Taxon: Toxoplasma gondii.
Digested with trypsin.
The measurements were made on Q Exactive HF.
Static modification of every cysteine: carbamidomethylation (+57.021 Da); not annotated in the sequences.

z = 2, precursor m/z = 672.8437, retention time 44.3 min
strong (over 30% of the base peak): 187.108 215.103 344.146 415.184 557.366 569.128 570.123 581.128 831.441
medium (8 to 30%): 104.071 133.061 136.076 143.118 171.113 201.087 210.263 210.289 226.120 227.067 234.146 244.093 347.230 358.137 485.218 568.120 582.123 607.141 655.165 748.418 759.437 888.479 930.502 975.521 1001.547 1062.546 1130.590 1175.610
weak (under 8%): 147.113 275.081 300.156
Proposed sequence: DVEAVCNPIISK - 0.99
Modifications: only the fixed ones
Chemical formula: C57H97N15O20S
Monoisotopic mass: 1343.6755 Da
Intensity explained: 50%
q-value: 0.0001
Protein match: Chaperonin protein BiP (TGME49_311720, A0A125YJG5)
Location: 629-640
Protein's organism: Toxoplasma gondii
Neutral mass: 1343.673 Da
Matched peaks: 143.118 (AV-CO internal) | 147.113 (y1) | 171.113 (AV internal) | 187.108 (a2) | 201.087 (EA internal) | 215.103 (b2) | 234.146 (y2) | 275.081 (CN internal) | 300.156 (VEA internal) | 344.146 (b3) | 347.230 (y3) | 415.184 (b4) | 485.218 (CNPI internal) | 557.366 (y5) | 831.441 (y7) | 930.502 (y8) | 1001.547 (y9) | 1130.590 (y10)